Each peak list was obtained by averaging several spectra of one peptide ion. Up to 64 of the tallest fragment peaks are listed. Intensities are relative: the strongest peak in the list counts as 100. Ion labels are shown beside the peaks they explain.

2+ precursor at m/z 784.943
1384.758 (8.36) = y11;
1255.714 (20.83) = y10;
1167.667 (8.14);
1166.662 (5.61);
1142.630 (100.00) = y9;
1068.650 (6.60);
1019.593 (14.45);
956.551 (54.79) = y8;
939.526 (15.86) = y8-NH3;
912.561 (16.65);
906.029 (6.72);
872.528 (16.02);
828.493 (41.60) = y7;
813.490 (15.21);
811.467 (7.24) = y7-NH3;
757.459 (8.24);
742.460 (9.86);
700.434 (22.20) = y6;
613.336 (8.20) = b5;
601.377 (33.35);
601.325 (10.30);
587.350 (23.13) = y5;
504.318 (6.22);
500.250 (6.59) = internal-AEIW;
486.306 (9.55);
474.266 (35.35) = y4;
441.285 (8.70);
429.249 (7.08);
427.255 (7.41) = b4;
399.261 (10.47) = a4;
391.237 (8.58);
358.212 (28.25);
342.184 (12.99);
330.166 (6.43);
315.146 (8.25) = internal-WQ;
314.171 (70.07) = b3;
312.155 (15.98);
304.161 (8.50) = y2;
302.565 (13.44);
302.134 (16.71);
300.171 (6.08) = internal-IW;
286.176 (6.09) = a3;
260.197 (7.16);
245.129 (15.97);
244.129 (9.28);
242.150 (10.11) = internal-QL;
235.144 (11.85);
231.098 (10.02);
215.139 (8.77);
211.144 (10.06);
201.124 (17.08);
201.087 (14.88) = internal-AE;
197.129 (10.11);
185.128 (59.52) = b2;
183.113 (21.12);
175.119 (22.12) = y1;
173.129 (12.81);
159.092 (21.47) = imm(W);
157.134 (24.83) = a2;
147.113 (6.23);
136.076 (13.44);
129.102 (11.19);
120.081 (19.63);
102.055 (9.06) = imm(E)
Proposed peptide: LAEIWQQLLGLER
Certainty: confident
Calculated monoisotopic mass: 1567.8722 Da
Cleavages seen: 10 of 12

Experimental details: Source species: Escherichia coli. Peptide fragmentation: HCD.